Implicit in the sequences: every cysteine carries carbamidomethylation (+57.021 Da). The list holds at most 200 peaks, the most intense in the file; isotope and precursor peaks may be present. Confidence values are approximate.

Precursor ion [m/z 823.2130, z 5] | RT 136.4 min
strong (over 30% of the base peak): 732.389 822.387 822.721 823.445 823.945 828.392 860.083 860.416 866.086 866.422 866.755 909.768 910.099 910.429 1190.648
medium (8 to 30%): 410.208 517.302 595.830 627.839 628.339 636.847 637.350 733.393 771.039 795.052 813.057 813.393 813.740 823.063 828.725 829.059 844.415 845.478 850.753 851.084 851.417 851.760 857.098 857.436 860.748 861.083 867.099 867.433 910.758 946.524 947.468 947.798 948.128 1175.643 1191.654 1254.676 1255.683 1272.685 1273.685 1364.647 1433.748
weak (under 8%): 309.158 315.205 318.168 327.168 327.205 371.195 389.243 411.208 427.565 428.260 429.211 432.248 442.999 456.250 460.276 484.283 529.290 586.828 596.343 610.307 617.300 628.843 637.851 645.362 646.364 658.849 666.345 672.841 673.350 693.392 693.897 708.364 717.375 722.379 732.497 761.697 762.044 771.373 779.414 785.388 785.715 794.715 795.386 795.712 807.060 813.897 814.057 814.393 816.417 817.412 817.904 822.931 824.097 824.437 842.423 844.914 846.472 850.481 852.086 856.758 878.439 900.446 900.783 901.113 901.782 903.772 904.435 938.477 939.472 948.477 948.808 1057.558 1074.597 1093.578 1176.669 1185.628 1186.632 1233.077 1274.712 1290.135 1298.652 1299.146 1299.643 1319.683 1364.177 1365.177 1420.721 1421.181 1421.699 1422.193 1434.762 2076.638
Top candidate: EGRVISHAIS(fo)EHVEDAGVHSGDATLMLPTQTISQGAIEK 0.55; alternatively EGRVIS(fo)HAISEHVEDAGVHSGDATLMLPTQTISQGAIEK 0.10
The doubt is over which residue is modified.
Measured neutral mass: 4111.029 Da
Fragment annotation (best match):
309.158: int. PTQ-H2O
327.168: int. PTQ
371.195: int. GAIE
389.243: y3
460.276: y4
517.302: y5
529.290: y10-NH3²⁺
627.839: y12-H2O²⁺
628.339: y6-NH3
636.847: y12²⁺
637.350: y12²⁺ 13C
637.851: y12²⁺ 13C2
645.362: y6
646.364: y6 13C
672.841: b12²⁺
693.392: y13²⁺
693.897: y13²⁺ 13C
722.379: b13²⁺
732.389: y7
733.393: y7 13C
771.039: b22³⁺
771.373: b22³⁺ 13C
779.414: b7
794.715: b23³⁺
795.052: b23³⁺ 13C
795.386: b23³⁺ 13C2
828.392: b24³⁺
828.725: b24³⁺ 13C
829.059: b24³⁺ 13C2
844.415: b15²⁺
844.914: b15²⁺ 13C
845.478: y8
866.086: b25³⁺
866.422: b25³⁺ 13C
866.755: b25³⁺ 13C2
909.768: b26³⁺
910.099: b26³⁺ 13C
910.429: b26³⁺ 13C2
910.758: b26³⁺ 13C3
946.524: y9
947.468: b27³⁺
947.798: b27³⁺ 13C
948.128: b27³⁺ 13C2
1057.558: y10-NH3
1074.597: y10
1175.643: y11
1233.077: b24-H2O²⁺
1254.676: y12-H2O
1255.683: y12-H2O 13C
1272.685: y12
1273.685: y12 13C
1290.135: b25-NH3²⁺
1298.652: b25²⁺
1299.146: b25²⁺ 13C
1299.643: b25²⁺ 13C2
1364.177: b26²⁺
1420.721: b27²⁺

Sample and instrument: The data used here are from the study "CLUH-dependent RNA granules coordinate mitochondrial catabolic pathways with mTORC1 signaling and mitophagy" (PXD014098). Sample species: Mus musculus. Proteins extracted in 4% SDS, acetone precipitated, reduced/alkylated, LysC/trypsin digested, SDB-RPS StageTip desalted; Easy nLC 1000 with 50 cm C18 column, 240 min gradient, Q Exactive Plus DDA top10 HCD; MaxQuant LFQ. Conditions of this sample: material: primary hepatocytes; genotype: liver-specific Cluh knockout. Protein cleavage by trypsin. Fragmentation technique: HCD.